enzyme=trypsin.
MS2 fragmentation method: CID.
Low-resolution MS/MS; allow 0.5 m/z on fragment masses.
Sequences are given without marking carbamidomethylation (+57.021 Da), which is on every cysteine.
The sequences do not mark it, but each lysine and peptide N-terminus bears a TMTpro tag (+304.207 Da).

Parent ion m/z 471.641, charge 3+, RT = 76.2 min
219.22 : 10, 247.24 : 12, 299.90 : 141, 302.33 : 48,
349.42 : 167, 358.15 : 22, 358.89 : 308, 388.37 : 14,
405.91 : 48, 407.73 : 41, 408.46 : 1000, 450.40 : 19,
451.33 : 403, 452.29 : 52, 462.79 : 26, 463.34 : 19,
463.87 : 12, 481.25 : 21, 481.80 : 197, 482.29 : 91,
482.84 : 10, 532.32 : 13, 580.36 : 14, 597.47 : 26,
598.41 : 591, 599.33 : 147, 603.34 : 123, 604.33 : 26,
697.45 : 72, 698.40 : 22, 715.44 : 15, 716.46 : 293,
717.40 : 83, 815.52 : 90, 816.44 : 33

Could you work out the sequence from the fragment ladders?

Precursor: m/z 471.641; charge: 3+; neutral mass: 1411.901 Da.

From the C-terminus, the y series, with water plus one proton (19.018) as its origin:
y1 451.33: +432.31 = K(+304.21)
y2 598.41: +147.08 = F
y3 697.45: +99.04 = V
End of the y ladder to MH+: 715.46 = a gap, not read here

For the b series, read from the N-terminus and start from a proton (1.007):
b2 532.32: +531.31 = a gap that could be A + R, or L/I + N, or Q + V, after taking off the terminal +304.21
b3 603.34: +71.02 = A
b4 716.46: +113.12 = L/I
b5 815.52: +99.06 = V
Remaining mass between the last b ion and MH+ - H2O: 579.38 = a gap that could be F + K(+304.21), or K(+304.21) + M(+15.99)

Sequence with mass gaps: <gap 531.31>ALVFK. Read L as L or I.

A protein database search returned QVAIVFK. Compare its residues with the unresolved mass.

531.31: [+304.2071]-QV, 531.334 by calculation
Its calculated mass is 1411.905 Da, and the precursor gives 1411.901.

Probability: 0.99
Assigned peaks:
y_2^2 299.90
b_3^2 302.33
y_3^2 349.42
b_4^2 358.89
y_4^2 405.91
b_5^2 408.46
y_1 451.33
y_1 isotope 452.29
b_6^2 481.80
b_2 532.32
y_2 598.41
y_2 isotope 599.33
b_3 603.34
b_3 isotope 604.33
y_3 697.45
b_4 716.46
b_4 isotope 717.40
b_5 815.52
b_5 isotope 816.44